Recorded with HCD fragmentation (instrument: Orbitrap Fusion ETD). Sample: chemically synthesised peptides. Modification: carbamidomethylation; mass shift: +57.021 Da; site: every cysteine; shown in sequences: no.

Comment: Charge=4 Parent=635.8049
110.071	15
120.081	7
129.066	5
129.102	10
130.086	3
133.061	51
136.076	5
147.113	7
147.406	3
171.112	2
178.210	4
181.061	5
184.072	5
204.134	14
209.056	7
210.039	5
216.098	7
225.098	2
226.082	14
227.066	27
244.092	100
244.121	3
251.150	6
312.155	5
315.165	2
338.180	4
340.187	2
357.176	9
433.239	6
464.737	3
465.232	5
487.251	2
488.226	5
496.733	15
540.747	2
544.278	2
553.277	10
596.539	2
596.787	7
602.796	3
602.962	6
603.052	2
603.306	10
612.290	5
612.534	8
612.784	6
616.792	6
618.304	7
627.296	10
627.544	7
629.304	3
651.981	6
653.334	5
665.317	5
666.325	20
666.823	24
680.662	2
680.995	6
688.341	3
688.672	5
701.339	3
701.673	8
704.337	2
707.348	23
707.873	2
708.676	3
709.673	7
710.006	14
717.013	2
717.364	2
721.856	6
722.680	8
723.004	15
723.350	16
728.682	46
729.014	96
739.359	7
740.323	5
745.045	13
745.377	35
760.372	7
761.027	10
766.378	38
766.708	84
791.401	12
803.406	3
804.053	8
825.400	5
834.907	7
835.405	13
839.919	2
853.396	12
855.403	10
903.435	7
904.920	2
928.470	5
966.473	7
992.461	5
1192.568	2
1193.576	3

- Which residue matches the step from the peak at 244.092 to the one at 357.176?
  Subtraction gives 113.084, which matches the residue mass of leucine or isoleucine (L/I) (113.084).

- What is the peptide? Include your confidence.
  DQLGSSFHSHLPELHM(ox)FQTQGK
Match probability: 0.99
Competing matches: -

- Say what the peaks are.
  244.092 b2; 729.014 y19^3 M+1; 766.708 y20^3 M+1; 728.682 y19^3; 766.378 y20^3; 227.066 b2-17; 666.823 y11^2 M+1; 666.325 y11^2; 496.733 y8^2; 110.071 imm H; 226.082 b2-18; 204.134 y2; 710.006 y18^3 M+1; 835.405 y14^2 M+1; 791.401 y13^2; 129.102 y1-18; 855.403 y7; 553.277 y9^2; 357.176 b3; 216.098 a2; 834.907 y14^2; 120.081 imm F; 709.673 y18^3; 903.435 y15^2; 147.113 y1; 433.239 y4; 928.470 y8-64; 992.461 y8; 488.226 y8-17^2; 338.180 internal-SHL; 464.737 y8-64^2; 130.086 y1-17; 340.187 internal-LPE; 315.165 y3-17; 680.662 y17^3; 544.278 y5-17

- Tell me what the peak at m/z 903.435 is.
  The signal at m/z 903.435 corresponds to y15^2, namely the last 15 residues (HSHLPELHMFQTQGK), charge 2+.

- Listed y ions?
  y1, y2, y4, y7, y8, y9, y11, y13, y14, y15, y17, y18, y19 and y20.